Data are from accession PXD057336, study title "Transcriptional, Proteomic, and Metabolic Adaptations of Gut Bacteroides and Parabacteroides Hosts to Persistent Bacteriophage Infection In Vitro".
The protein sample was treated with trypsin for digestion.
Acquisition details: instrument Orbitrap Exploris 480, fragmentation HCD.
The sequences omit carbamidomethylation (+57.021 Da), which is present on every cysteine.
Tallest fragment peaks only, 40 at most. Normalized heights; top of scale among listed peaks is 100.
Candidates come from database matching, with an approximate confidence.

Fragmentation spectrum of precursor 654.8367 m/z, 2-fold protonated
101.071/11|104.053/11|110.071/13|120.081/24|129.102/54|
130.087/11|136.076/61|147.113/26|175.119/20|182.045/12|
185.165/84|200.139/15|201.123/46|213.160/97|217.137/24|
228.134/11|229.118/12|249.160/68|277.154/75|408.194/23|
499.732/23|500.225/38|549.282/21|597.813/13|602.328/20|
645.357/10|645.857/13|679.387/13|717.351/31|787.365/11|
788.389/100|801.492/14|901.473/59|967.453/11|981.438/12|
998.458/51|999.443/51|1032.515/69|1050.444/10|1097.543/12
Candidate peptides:
  LYMIADNDVVR - 0.99
Molecular formula: C57H93N15O18S; Monoisotopic mass: 1307.6544 Da; Precursor error: +3.4 ppm; Share of listed intensity explained: 42%; Backbone bonds with an ion: 6 of 10; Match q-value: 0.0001; Residues whose order the peaks leave open: L1-Y2, N7-V10
Peaks accounted for: y7 = 788.389, b2 = 277.154, y9 = 1032.515, a2 = 249.160, Imm-Y = 136.076, y8 = 901.473, y6 = 717.351, b3 = 408.194, y5 = 602.328, y1 = 175.119, Imm-M = 104.053